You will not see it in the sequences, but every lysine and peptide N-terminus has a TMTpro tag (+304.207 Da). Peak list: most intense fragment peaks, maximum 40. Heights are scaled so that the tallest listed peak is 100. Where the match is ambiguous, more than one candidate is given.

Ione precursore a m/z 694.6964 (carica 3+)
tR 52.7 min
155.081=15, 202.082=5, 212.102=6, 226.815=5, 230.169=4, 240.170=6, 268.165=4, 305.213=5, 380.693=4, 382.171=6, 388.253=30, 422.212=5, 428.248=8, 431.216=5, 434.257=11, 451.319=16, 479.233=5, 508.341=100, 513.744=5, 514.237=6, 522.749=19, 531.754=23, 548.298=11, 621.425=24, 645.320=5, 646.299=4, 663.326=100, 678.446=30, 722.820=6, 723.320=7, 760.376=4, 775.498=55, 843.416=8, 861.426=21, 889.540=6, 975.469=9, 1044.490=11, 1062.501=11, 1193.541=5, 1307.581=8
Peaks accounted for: y2 508.341, b3 663.326, y5 775.498, y4 678.446, y5 2+ 388.253, y3 621.425, b5 861.426, y1 451.319, internal PG 155.081, b7-H2O 1044.490, b2 548.298, b7 1062.501, b1 434.257, b6 975.469, b5-H2O 843.416, b9 1307.581, y6 889.540, internal NP 212.102, internal NS 202.082, b8 1193.541, b3-H2O 645.320, whole tag 305.213, internal PGI 268.165, b4 760.376, b3-NH3 646.299
Top candidate: ENDPTNSMNPGIGK 0.99
PTMs: only the fixed ones
Monoisotopic mass: 2081.0708 Da
Error: -1.7 ppm
Order not fixed by the main ion series: none

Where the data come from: Protease used: trypsin. The instrument used was Orbitrap Fusion Lumos.